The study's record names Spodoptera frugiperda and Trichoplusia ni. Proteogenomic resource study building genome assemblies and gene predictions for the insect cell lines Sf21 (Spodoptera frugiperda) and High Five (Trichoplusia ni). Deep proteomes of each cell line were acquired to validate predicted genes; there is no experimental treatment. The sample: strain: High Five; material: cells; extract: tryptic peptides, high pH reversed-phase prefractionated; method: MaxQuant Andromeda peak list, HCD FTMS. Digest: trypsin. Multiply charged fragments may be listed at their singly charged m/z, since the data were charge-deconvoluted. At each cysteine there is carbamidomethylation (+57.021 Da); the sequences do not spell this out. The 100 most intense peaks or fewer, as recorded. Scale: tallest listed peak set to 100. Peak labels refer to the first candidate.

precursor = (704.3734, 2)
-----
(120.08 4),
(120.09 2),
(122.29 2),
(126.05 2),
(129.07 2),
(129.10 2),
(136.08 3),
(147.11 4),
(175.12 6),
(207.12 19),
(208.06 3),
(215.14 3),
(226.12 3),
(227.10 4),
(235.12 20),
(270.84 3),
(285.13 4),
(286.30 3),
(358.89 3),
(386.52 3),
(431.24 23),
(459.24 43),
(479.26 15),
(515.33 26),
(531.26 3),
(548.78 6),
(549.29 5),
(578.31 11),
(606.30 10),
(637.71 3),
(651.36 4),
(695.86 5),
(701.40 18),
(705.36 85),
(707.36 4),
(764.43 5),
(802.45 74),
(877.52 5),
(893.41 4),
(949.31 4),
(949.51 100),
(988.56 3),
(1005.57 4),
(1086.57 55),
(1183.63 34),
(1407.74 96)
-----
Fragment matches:
175.12 y1
515.33 y4
701.40 y6
802.45 y7
949.51 y8
1086.57 y9
1183.63 y10
459.24 b4
606.30 b5
707.36 b6
893.41 b8
431.24 a4
578.31 a5
695.86 parent-NH3 2+
1407.74 parent
207.12 internal PH-CO
235.12 internal PH
285.13 internal HF
120.08 imm. F
Top hit: [Gln->pyro-Glu]-QLPHFTADLVQR [99%]
PTMs: cyclisation to pyroglutamate on the N-terminus
Elemental formula: C64H98N18O18
Precursor mass error: +1.1 ppm
Source protein: U5 small nuclear ribonucleoprotein 200 kDa helicase (LOC113505650, A0A7E5WTU0)
Residues: 1969-1980
Protein's organism: Trichoplusia ni
Observed mass: 1406.732 Da
Order not shown by the fragments: Q1-L2, A7-D8, L9-Q11